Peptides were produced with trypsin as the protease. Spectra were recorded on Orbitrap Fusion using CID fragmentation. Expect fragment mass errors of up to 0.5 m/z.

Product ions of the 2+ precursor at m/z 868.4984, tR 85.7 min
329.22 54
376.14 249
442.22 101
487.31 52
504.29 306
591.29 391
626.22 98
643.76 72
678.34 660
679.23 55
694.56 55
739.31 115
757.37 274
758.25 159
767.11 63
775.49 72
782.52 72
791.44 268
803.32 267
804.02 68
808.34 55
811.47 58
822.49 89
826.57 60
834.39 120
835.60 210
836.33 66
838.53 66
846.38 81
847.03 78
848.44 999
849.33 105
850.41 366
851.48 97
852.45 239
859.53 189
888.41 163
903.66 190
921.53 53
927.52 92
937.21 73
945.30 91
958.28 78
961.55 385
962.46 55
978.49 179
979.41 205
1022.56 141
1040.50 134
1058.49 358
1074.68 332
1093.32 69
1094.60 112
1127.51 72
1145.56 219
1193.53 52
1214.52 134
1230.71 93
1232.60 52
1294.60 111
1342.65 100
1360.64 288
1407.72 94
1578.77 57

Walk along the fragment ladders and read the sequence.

The 2+ precursor ion, m/z 868.4984, has neutral mass 1734.982 Da.

The y ions, taken from the C-terminus, build up from water plus a proton (19.018):
y1 376.14: +357.12 = K(+229.16)
y2 504.29: +128.15 = Q
y3 591.29: +87.00 = S
y4 678.34: +87.05 = S
y5 791.44: +113.10 = L/I
y6 848.44: +57.00 = G
y7 961.55: +113.11 = L/I
y8 1074.68: +113.13 = L/I
y(n) 1230.71: +156.03 = possibly R, or G + V
Subtracting the last y ion from MH+: 505.28 = an unresolved gap

Take a proton (1.007) as the start and read the b series from the N-terminus:
b(n) 775.49: +774.48 = an unresolved gap
b(n) 888.41: +112.92 = L/I
b(n) 1058.49: +170.08 = possibly A + V, or G + L/I
b(n) 1145.56: +87.07 = S
b(n) 1232.60: +87.04 = S
b(n) 1360.64: +128.04 = Q
Step from the last b ion to MH+ less water: 357.34 = K(+229.16)

Together the steps give [505.28 Da][156.03 Da]LLGLSSQK(tmt), with each open stretch written as its mass. Each L may be isoleucine.

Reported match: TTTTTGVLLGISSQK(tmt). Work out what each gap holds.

The gap of 505.28 is TTTTT, calculated 505.238.
The gap of 156.03 is GV, calculated 156.090.
Peptide mass: 1734.993 Da (calculated).

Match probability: 0.90
Explained peaks:
376.14  y1
487.31  y2-NH3
504.29  y2
591.29  y3
678.34  y4
679.23  y4 M+1
757.37  b8-H2O
758.25  b8-H2O M+1
775.49  b8
791.44  y5
848.44  y6
849.33  y6 M+1
859.53  prec-H2O(2+)
888.41  b9
927.52  b10-H2O
961.55  y7
962.46  y7 M+1
1040.50  b11-H2O
1058.49  b11
1074.68  y8
1127.51  b12-H2O
1145.56  b12
1214.52  b13-H2O
1230.71  y10
1232.60  b13
1342.65  b14-H2O
1360.64  b14